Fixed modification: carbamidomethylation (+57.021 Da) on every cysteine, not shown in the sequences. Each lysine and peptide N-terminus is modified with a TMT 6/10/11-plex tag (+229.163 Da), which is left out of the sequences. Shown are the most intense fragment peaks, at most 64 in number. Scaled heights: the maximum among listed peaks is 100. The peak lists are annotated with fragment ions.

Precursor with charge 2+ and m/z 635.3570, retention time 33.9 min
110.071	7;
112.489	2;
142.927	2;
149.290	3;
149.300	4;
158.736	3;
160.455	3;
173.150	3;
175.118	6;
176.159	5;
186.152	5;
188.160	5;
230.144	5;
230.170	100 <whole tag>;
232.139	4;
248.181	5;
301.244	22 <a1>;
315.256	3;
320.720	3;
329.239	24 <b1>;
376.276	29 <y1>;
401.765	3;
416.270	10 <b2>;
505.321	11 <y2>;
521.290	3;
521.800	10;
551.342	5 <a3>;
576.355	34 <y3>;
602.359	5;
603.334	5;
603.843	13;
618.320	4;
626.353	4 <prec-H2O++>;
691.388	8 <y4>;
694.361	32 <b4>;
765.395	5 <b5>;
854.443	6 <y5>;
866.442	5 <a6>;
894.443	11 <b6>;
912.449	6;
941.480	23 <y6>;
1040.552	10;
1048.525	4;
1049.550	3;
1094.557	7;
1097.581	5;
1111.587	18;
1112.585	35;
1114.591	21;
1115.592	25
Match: VSYDAEK
Assignment confidence: almost certain, 99%
Calculated monoisotopic mass: 1268.7018 Da; Mass error: -1.9 ppm; Share of listed intensity explained: 57%; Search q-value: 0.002; From protein: Transmembrane protein 106B (Tmem106b, Q80X71); Precursor neutral mass: 1268.699 Da; Peptide ends: one end was not made by the enzyme; Order taken from the database: none

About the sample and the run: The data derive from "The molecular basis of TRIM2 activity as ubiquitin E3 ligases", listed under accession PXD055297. The study's record names Homo sapiens and Mus musculus. Sample conditions: method: TMT isobaric labelling, high pH reversed-phase fractionation, nanoLC-MS/MS DDA; fraction: fraction 10. Cleavage enzyme: trypsin. Peptides were fragmented with HCD.